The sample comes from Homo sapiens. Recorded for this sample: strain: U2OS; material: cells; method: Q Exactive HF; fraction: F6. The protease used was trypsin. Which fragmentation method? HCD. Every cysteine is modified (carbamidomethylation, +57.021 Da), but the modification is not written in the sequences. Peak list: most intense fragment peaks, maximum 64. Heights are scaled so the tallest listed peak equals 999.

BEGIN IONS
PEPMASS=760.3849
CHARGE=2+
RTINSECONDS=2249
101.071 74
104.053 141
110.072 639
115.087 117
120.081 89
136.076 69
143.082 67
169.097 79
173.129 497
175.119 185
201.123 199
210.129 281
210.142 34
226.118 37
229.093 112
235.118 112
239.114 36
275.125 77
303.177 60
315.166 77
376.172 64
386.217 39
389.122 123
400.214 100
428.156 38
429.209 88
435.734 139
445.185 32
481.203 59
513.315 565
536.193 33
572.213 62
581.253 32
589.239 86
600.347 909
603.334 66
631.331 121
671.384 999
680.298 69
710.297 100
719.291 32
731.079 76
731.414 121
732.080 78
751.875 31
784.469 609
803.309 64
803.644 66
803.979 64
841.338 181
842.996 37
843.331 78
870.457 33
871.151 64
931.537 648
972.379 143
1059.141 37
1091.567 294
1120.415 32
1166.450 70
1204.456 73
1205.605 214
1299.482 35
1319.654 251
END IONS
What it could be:
1) TVNNCFLASPLQR | 0.90
Modifications: only the fixed ones; Formula: C65H106N20O20S; Precursor mass error: -4.0 ppm; Species: Homo sapiens
Fragment annotation:
175.119	y1
303.177	y2
513.315	y4
600.347	y5
671.384	y6
784.469	y7
931.537	y8
1091.567	y9
1205.605	y10
1319.654	y11
201.123	b2
315.166	b3
429.209	b4
589.239	b5
572.213	b5-NH3
173.129	a2
751.875	prec-NH3^2
229.093	int NN
389.122	int NNC
536.193	int NNCF
101.071	immonium Q
120.081	immonium F